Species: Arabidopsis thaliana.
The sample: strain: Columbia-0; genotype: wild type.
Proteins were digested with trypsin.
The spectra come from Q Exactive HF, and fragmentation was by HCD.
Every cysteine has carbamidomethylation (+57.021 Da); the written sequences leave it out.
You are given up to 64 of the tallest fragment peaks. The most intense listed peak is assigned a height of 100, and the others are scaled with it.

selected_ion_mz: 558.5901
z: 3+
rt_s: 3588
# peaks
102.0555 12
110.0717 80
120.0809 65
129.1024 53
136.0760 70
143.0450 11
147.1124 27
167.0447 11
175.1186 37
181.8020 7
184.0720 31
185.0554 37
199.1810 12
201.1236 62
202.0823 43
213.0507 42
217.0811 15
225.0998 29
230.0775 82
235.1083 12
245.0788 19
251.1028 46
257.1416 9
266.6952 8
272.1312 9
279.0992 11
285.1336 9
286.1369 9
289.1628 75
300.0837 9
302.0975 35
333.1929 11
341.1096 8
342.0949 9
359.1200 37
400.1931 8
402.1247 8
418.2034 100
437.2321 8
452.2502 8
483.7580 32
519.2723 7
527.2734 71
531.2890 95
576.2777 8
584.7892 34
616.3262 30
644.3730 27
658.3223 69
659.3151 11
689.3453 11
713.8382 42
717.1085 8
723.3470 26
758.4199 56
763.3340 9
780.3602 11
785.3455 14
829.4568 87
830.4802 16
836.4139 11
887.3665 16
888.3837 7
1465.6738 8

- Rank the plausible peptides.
  NDEFDSHANILENR - very high

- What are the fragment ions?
  418.2034 is y3, 531.2890 is y4, 829.4568 is y7, 230.0775 is b2, 110.0717 is imm H, 289.1628 is y2, 527.2734 is y9++, 658.3223 is y11++, 120.0809 is imm F, 758.4199 is y6, 202.0823 is a2, 213.0507 is b2-NH3, 713.8382 is y12-H2O++, 359.1200 is b3, 175.1186 is y1, 584.7892 is y10++, 483.7580 is y8++, 225.0998 is int SH, 644.3730 is y5, 245.0788 is int DE, 217.0811 is int DE-CO, 102.0555 is imm E, 780.3602 is y13++, 257.1416 is y4-H2O++, 272.1312 is y2-NH3, 342.0949 is b3-NH3, 576.2777 is y10-NH3++, 341.1096 is b3-H2O, 400.1931 is y3-H2O

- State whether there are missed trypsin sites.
  The peptide contains none.

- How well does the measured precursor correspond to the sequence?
  The error is +2.6 ppm relative to the theoretical m/z of 558.5887.

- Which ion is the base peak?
  At m/z 418.2034 the ion is y3, which denotes the last 3 residues (ENR), charge 1+.

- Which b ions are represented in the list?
  b2 and b3.